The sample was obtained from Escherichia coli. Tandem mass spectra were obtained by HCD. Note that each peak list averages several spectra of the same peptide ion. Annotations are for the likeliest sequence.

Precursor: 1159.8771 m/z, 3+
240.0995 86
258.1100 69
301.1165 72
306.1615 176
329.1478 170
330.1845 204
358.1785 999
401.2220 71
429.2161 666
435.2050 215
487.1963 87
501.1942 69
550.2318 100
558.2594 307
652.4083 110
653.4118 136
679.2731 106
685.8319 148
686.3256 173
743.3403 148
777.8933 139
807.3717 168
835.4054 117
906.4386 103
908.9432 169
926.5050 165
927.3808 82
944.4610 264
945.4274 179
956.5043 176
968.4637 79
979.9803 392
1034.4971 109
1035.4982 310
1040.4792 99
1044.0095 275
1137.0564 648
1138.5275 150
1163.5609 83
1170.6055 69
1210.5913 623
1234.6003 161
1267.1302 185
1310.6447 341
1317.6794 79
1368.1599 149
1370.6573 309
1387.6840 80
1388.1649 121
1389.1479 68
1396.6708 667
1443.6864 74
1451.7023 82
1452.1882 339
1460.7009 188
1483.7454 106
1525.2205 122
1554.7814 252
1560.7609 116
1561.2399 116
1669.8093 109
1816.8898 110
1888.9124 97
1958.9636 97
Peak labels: 306.1615 [y2], 435.2050 [y3], 550.2318 [y4], 679.2731 [y5], 807.3717 [y6], 906.4386 [y7], 1034.4971 [y8], 1370.6573 [y11], 685.8319 [y11^2], 1483.7454 [y12], 1554.7814 [y13], 777.8933 [y13^2], 1669.8093 [y14], 835.4054 [y14^2], 1816.8898 [y15], 908.9432 [y15^2], 944.4610 [y16^2], 1958.9636 [y17], 979.9803 [y17^2], 1044.0095 [y18^2], 1137.0564 [y19^2], 1210.5913 [y20^2], 1267.1302 [y21^2], 1310.6447 [y22^2], 1368.1599 [y23^2], 1396.6708 [y24^2], 1460.7009 [y25^2], 1525.2205 [y26^2], 358.1785 [b3], 429.2161 [b4], 558.2594 [b5], 686.3256 [b6], 743.3403 [b7], 1035.4982 [y18-17^2], 1388.1649 [y24-17^2], 1451.7023 [y25-18^2], 1452.1882 [y25-17^2], 1040.4792 [b10-18], 330.1845 [a3], 401.2220 [a4], 240.0995 [int EQ-18], 258.1100 [int EQ], 301.1165 [int QGD], 329.1478 [int AEQ]
Interpretation: Q(-17.03)FVAEQGDSLFWQAAFDALHAQQVKEDEMR
Posterior probability: 0.99
Chemical formula: C155H225N41O49S; Monoisotopic mass: 3476.6096 Da; Backbone bonds with an ion: 24 of 29; Source protein: 4-alpha-glucanotransferase (malQ, P15977); Residues: 283-312; Taxon: Escherichia coli; Residues the ladder does not order: Q1-V3, H20-Q22, M29-R30